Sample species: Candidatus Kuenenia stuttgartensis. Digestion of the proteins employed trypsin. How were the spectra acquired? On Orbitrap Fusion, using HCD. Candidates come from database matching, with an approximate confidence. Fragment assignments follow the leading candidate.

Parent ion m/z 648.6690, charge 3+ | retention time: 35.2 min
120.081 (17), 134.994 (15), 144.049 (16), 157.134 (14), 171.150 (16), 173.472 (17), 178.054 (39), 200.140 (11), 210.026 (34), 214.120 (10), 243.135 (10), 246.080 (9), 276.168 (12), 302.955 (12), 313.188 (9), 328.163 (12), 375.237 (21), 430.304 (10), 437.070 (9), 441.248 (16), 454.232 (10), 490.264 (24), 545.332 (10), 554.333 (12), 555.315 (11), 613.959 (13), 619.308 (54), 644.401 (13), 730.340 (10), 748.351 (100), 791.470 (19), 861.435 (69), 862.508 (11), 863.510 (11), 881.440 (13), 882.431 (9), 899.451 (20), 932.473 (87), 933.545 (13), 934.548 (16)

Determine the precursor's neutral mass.
1942.985 Da; that is (m/z − 1.00728) times 3.

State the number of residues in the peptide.
Number of residues: 17.

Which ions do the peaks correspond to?
y2+ = 276.168, y3+ = 375.237, y4+ = 490.264, y5+ = 619.308, y6+ = 748.351, y7+ = 861.435, y8+ = 932.473, b2+ = 214.120, b3+ = 328.163, b4+ = 441.248, b5+ = 554.333, b8+ = 899.451, y6-H2O+ = 730.340, b8-H2O+ = 881.440, b8-NH3+ = 882.431, internal IE = 243.135

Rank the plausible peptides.
VNNLIEDTIAIEEDVTR (99%)
Probable second peptide in the scan: VVNIEPNLEAAFVDIGLK (3+, m/z 647.69): b3+ = 313.188, y4+ = 430.304, y5+ = 545.332, b5+ = 555.315, y6+ = 644.401, y7+ = 791.470, y8+ = 862.508, y9+ = 933.545